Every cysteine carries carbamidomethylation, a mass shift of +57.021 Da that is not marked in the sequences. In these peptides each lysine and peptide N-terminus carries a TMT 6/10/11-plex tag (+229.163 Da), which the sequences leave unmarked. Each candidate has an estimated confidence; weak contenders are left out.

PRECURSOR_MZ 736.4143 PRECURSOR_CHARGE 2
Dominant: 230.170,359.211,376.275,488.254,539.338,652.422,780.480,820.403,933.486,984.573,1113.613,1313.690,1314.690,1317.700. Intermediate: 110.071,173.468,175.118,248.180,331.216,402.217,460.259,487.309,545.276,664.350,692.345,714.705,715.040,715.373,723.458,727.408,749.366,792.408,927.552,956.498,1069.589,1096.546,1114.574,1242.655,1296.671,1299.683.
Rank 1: EEGFGALYK
Match confidence: high
Elemental formula: C63[13C]8H108N12[15N]2O19
Error: +1.1 ppm
Cleavages seen: 8 of 8
Protein's organism: Chaetomium thermophilum
Precursor neutral mass: 1470.814 Da
Assignments:
whole tag: 230.17
a1: 331.22
b1: 359.21
y1: 376.28
a2: 460.26
b2: 488.25
y2: 539.34
b3: 545.28
y3: 652.42
a4: 664.35
b4: 692.35
y4: 723.46
parent-H2O²⁺: 727.41
b5: 749.37
y5: 780.48
a6: 792.41
b6: 820.40
y6: 927.55
b7: 933.49
y7: 984.57
b8: 1096.55
y8: 1113.61

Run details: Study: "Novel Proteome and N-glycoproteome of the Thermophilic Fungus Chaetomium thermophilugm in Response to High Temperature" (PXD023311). Taxonomy: Thermochaetoides thermophila. Proteins were proteolysed with trypsin. Mass spectrometer Q Exactive Plus, fragmentation HCD.